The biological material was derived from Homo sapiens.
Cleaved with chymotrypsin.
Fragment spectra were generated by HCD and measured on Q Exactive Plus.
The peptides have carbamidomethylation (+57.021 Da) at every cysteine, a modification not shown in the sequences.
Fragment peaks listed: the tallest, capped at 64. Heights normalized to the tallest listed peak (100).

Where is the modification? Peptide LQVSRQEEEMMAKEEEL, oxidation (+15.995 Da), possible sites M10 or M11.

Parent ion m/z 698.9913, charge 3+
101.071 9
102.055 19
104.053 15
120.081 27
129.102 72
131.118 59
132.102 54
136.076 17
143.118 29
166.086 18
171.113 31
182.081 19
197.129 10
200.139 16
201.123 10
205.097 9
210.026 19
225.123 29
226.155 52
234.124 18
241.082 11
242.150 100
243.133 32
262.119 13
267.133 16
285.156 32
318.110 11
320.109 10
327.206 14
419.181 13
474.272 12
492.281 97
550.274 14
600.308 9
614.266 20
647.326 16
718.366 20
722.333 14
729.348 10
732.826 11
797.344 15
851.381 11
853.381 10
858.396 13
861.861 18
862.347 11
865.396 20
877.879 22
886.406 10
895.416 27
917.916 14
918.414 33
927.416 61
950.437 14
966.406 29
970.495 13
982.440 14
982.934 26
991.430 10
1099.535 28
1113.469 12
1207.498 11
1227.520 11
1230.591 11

A fit to y7 at 865.396 and b10 at 1230.591 is obtained with M11 and not with M10. Site assignment: M11 (LQVSRQEEEMM(+15.99)AKEEEL).

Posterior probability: 98%
What each peak is:
* 132.10 = y1
* 647.33 = y5
* 718.37 = y6
* 865.40 = y7
* 877.88 = y14 2+
* 927.42 = y15 2+
* 242.15 = b2
* 970.50 = b8
* 1099.54 = b9
* 550.27 = b9 2+
* 1230.59 = b10
* 917.92 = b15 2+
* 982.44 = b16 2+
* 243.13 = y2-H2O
* 895.42 = y15-CH4SO 2+
* 918.41 = y15-H2O 2+
* 982.93 = y16-NH3 2+
* 225.12 = b2-NH3
* 101.07 = imm. Q
* 102.06 = imm. E
* 104.05 = imm. M